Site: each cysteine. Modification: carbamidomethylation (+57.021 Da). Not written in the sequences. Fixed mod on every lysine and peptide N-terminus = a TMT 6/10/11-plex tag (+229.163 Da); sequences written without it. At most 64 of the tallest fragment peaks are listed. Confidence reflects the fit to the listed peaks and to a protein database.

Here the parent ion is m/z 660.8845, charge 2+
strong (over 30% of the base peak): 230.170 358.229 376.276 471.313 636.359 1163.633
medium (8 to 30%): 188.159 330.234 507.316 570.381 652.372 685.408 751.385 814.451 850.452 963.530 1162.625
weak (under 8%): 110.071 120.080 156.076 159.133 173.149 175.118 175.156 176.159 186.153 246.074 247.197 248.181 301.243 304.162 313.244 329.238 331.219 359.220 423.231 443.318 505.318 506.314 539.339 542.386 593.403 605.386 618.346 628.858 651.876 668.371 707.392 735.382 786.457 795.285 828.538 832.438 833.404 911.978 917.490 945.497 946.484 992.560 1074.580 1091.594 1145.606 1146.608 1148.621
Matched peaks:
* 376.276 = y1 +K
* 507.316 = y2 +M
* 636.359 = y3 +E
* 751.385 = y4 +D
* 850.452 = y5 +V
* 963.530 = y6 +L
* 358.229 = b1 +Q
* 471.313 = b2 +L
* 570.381 = b3 +V
* 685.408 = b4 +D
* 814.451 = b5 +E
* 945.497 = b6 +M
* 618.346 = y3-H2O
* 832.438 = y5-H2O
* 330.234 = a1
* 443.318 = a2
* 542.386 = a3
* 786.457 = a5
* 917.490 = a6
* 651.876 = precursor-H2O²⁺
* 652.372 = precursor-NH3²⁺
* 230.170 = tag ion
Likeliest peptide: QLVDEMK
Match probability: 99%
Formula: C52[13C]8H103N11[15N]2O17S
Precursor error: +1.5 ppm
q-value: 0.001
Protein match: Structural maintenance of chromosomes flexible hinge domain-containing protein 1 (Smchd1, Q6P5D8)
Position in protein: 1650-1656
Organism: Mus musculus
Residues whose order the peaks leave open: none

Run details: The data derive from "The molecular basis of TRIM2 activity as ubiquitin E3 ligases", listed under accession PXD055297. The study's record names Homo sapiens and Mus musculus. The sample: method: TMT isobaric labelling, high pH reversed-phase fractionation, nanoLC-MS/MS DDA; fraction: fraction 11. Digestion: trypsin. Peptide fragmentation: HCD.